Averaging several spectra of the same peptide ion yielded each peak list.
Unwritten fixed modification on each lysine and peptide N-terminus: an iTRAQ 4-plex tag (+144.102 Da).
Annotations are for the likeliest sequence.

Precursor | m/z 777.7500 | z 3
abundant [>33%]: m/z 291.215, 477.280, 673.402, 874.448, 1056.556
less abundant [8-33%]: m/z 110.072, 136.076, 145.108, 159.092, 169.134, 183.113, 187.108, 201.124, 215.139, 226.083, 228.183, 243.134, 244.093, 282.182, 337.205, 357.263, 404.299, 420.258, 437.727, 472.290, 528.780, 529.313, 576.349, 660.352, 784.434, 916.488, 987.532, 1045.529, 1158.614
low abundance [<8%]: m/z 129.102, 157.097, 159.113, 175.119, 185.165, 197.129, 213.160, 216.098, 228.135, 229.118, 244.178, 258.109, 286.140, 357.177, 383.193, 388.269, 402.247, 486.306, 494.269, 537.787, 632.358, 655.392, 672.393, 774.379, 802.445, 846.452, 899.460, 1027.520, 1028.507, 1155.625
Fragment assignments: 129.102 (internal-VG-28) | 145.108 (whole tag) | 157.097 (internal-VG) | 159.113 (internal-SV-28) | 169.134 (internal-PV-28) | 183.113 (internal-LS-18) | 185.165 (internal-VL-28) | 187.108 (internal-SV) | 197.129 (internal-PV) | 201.124 (internal-LS) | 213.160 (internal-VL) | 215.139 (internal-LE-28) | 216.098 (internal-EN-28) | 226.083 (internal-EN-18) | 229.118 (internal-ID) | 243.134 (internal-LE) | 244.093 (internal-EN) | 244.178 (b1) | 286.140 (internal-IDG) | 291.215 (y1) | 337.205 (y5^2+) | 357.177 (internal-LEN) | 357.263 (b2) | 383.193 (internal-EPVG) | 402.247 (y2-18) | 420.258 (y2) | 472.290 (b3) | 477.280 (y3) | 529.313 (b4) | 576.349 (y4) | 632.358 (a5) | 655.392 (y5-18) | 660.352 (b5) | 673.402 (y5) | 784.434 (y6-18) | 802.445 (y6) | 846.452 (a7) | 874.448 (b7) | 899.460 (y7-17) | 916.488 (y7) | 987.532 (b8) | 1027.520 (y8-18) | 1028.507 (y8-17) | 1045.529 (y8) | 1056.556 (b9-18) | 1155.625 (b10-18) | 1158.614 (y9)
Candidates, best first:
* VIDGMDVLSVLENEPVGEK: 99%
Elemental formula: C96[13C]6H171N23[15N]2O34S
Monoisotopic mass: 2330.2283 Da
Bond coverage: 16 of 18
Residues the ladder does not order: D6-V7, S9-V10

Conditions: The sample originates from Plasmodium falciparum. Peptides were fragmented with HCD.